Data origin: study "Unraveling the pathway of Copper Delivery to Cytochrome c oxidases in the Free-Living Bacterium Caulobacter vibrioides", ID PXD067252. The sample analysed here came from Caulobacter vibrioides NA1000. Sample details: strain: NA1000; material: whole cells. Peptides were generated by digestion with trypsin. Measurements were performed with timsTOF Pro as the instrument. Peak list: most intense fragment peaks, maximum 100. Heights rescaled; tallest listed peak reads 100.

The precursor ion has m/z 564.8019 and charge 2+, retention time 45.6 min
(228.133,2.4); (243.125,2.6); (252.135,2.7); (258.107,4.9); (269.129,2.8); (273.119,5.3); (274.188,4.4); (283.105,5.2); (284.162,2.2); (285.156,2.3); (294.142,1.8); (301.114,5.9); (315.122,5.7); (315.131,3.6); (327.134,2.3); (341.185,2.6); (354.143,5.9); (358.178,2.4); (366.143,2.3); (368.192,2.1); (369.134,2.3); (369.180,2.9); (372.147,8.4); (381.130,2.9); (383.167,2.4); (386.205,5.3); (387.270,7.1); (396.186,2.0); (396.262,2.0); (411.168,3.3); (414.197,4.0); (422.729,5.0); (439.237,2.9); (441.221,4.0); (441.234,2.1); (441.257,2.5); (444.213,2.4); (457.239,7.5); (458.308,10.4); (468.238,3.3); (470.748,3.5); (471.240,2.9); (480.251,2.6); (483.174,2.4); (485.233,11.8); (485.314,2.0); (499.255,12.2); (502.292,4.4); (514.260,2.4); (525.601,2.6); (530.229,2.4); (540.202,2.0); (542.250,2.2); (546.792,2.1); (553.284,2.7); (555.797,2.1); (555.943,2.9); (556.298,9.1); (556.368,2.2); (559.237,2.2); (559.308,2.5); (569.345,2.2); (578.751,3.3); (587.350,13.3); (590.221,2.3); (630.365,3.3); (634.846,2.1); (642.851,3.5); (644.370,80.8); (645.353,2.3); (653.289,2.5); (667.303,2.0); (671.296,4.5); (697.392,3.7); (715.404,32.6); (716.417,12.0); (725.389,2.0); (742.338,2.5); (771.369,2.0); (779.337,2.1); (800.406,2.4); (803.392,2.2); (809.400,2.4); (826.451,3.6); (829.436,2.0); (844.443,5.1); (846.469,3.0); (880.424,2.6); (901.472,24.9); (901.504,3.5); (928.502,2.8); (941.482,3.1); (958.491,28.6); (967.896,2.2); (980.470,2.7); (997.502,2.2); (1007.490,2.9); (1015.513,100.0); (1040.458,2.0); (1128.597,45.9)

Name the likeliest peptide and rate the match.
IGGGEAGEALVR (prob. 99%)

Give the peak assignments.
1015.513 y11, 644.370 y6, 1128.597 prec, 715.404 y7, 958.491 y10, 901.472 y9, 587.350 y5, 499.255 y11-H2O²⁺, 485.233 b6, 458.308 y4, 457.239 a6, 387.270 y3, 301.114 internal GGGE, 386.205 a5, 844.443 y8, 422.729 y8²⁺, 258.107 internal GEA, 671.296 b8, 274.188 y2, 414.197 b5, 697.392 y7-H2O, 315.131 internal GGEA, 470.748 y10-H2O²⁺, 471.240 y10-NH3²⁺, 742.338 b9, 653.289 b8-H2O, 228.133 b3, 514.260 a7, 285.156 b4, 542.250 b7, 569.345 y5-H2O, 997.502 y11-H2O, 555.797 prec-H2O²⁺, 396.186 b5-H2O

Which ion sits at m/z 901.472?
That's y9 at m/z 901.472, in other words the last 9 residues (GEAGEALVR), charge 1+.

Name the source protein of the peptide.
N-succinylglutamate 5-semialdehyde dehydrogenase 1 (astD1, Q9AAL5), residues 187 to 198.

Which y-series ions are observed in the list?
y2, y3, y4, y5, y6, y7, y8, y9, y10 and y11.